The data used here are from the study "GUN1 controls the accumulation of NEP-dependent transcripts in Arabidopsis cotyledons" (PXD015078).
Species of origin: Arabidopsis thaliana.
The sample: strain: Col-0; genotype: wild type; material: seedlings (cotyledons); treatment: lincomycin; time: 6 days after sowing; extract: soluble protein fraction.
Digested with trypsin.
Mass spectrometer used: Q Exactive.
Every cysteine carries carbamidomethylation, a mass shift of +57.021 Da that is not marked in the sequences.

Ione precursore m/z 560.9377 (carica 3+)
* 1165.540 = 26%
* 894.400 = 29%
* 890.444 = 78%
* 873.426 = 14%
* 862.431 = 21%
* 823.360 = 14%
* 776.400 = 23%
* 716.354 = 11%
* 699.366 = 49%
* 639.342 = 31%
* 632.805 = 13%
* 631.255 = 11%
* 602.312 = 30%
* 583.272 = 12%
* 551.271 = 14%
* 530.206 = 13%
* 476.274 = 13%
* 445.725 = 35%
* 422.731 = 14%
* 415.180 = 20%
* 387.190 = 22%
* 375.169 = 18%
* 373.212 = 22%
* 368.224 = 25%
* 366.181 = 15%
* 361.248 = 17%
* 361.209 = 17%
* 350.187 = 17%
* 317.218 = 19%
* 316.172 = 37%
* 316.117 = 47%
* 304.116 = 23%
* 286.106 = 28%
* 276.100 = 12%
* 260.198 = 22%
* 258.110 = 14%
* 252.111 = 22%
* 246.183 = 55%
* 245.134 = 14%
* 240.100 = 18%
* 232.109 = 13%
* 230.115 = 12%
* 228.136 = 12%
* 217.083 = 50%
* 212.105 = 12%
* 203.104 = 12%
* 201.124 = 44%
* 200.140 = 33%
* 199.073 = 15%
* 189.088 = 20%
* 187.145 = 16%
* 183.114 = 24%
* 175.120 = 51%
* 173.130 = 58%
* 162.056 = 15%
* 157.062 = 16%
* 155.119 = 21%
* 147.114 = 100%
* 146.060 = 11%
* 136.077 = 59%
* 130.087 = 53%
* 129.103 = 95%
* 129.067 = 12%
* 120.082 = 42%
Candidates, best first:
1. LSSEVGW[Dioxidation]NHYDTIK (90%)
Modifications: dioxidation on W7; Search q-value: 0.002; Residues whose order the peaks leave open: L1-S2, S3-E4, G6-W7
Fragment annotation:
147.114  y(1)
129.103  y(1)-18
890.444  y(7)
136.077  imm. Y
173.130  a(2)
130.087  y(1)-17
201.124  b(2)
445.725  y(7)^2+
639.342  y(5)
286.106  internal SSE-18
1165.540  y(9)
183.114  b(2)-18
776.400  y(6)
304.116  internal SSE
260.198  y(2)
375.169  internal VGW[Dioxidation]
361.248  y(3)
873.426  y(7)-17
476.274  y(4)
530.206  internal NHYD
632.805  y(10)^2+
583.272  y(9)^2+